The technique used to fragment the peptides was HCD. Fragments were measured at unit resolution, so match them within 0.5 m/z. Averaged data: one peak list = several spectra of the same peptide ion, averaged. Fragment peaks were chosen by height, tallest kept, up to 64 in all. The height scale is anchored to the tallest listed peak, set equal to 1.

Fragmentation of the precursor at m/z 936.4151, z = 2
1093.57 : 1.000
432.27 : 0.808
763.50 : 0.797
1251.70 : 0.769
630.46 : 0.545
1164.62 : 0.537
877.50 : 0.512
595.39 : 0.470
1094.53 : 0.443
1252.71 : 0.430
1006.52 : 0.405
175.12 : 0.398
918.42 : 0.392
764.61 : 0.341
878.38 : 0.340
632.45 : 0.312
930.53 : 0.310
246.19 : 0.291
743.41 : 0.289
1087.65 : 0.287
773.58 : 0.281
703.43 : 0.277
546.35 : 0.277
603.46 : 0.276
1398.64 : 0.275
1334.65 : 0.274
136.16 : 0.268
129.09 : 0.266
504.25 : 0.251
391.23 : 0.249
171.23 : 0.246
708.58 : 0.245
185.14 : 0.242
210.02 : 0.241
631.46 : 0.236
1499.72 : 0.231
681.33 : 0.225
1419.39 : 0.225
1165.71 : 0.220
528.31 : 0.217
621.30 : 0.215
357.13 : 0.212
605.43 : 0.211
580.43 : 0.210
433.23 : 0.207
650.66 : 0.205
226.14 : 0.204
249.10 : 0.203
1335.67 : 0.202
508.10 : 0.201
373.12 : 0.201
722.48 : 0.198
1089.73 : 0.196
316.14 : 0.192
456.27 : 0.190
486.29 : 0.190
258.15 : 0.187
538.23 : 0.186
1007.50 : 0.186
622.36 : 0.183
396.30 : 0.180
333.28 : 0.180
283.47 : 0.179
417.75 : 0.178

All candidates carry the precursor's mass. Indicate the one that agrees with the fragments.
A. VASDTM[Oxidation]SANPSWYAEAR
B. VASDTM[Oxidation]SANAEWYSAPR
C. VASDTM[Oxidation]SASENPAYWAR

Option: C; peptide: VASDTM[Oxidation]SASENPAYWAR. For the b and y ions, the match counts are 12 for A, 11 for B and 17 for C.

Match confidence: 99%
Labelled peaks: 136.16 [imm. Y]; 171.23 [b2]; 175.12 [y1]; 246.19 [y2]; 258.15 [b3]; 373.12 [b4]; 432.27 [y3]; 433.23 [y3 isotope]; 456.27 [b5-H2O]; 595.39 [y4]; 621.30 [b6]; 763.50 [y6]; 764.61 [y6 isotope]; 877.50 [y7]; 878.38 [y7 isotope]; 1006.52 [y8]; 1007.50 [y8 isotope]; 1093.57 [y9]; 1094.53 [y9 isotope]; 1164.62 [y10]; 1165.71 [y10 isotope]; 1251.70 [y11]; 1252.71 [y11 isotope]; 1398.64 [y12]; 1499.72 [y13]